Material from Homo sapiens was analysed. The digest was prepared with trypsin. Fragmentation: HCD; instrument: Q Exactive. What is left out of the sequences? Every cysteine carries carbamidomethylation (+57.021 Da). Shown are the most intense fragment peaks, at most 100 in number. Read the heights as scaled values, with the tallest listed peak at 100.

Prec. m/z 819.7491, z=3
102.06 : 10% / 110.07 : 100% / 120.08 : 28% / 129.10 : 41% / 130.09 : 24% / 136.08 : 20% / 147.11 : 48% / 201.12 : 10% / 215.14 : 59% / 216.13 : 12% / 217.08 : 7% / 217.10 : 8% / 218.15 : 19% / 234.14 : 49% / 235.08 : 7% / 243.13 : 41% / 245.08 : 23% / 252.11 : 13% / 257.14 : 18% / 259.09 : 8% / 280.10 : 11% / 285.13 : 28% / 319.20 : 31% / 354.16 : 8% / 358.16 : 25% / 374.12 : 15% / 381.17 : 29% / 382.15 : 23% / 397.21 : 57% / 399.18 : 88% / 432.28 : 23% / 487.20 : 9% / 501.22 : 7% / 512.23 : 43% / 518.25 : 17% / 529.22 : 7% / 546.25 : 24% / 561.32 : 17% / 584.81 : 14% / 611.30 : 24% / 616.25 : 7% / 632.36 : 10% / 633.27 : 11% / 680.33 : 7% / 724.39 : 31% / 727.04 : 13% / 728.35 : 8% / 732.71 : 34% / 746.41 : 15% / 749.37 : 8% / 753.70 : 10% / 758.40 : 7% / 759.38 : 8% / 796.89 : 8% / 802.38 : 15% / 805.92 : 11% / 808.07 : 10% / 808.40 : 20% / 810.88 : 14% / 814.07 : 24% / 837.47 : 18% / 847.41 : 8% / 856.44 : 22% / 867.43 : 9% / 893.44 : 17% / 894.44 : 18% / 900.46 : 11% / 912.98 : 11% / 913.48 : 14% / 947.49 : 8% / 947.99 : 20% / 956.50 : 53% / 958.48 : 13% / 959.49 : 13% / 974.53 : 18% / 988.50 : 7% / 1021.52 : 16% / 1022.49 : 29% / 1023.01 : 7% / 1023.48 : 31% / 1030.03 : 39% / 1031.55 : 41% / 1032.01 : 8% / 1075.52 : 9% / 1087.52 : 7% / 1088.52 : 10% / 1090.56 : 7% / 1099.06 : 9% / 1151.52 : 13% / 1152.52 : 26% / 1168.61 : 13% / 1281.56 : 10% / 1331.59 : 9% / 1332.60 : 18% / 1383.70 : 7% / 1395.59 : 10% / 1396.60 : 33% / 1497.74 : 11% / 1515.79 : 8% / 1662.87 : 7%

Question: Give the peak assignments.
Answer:
ion	m/z
Imm-H	110.07
Imm-F	120.08
y1-H2O	129.10
y1-NH3	130.09
Imm-Y	136.08
y1	147.11
int. SL	201.12
int. LT	215.14
y2-H2O	216.13
y2	234.14
int. NH	252.11
int. HF-CO	257.14
int. HF	285.13
b3-H2O	381.17
b3-NH3	382.15
y3	397.21
b3	399.18
y4	512.23
a4	518.25
b4-NH3	529.22
b4	546.25
y10^2+	584.81
y5	611.30
b5-NH3	616.25
b5	633.27
y6	724.39
b6-H2O	728.35
y19^3+	732.71
y13^2+	749.37
b14-NH3^2+	802.38
y14^2+	805.92
b14^2+	810.88
precursor-NH3^3+	814.07
y7	837.47
b7	847.41
y15^2+	856.44
b15^2+	867.43
y16^2+	912.98
y16^2+ isotope	913.48
y17-H2O^2+	947.49
y17-NH3^2+	947.99
y17^2+	956.50
y8	974.53
y18-NH3^2+	1021.52
y18^2+	1030.03
y9	1031.55
y10	1168.61
y12	1383.70
y13	1497.74

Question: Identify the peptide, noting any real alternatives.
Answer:
#1 FNHFSLTLNTNHGHILVDYSK (0.99)
Likely also present: LEDEEEM[+15.9949]NAELTAK/2 at m/z 819.36, with y2 218.15, b2 243.13, y3 319.20, b3 358.16, y4 432.28, b4 487.20, y5 561.32, y6 632.36, y8 893.44, y10 1151.52, y12 1395.59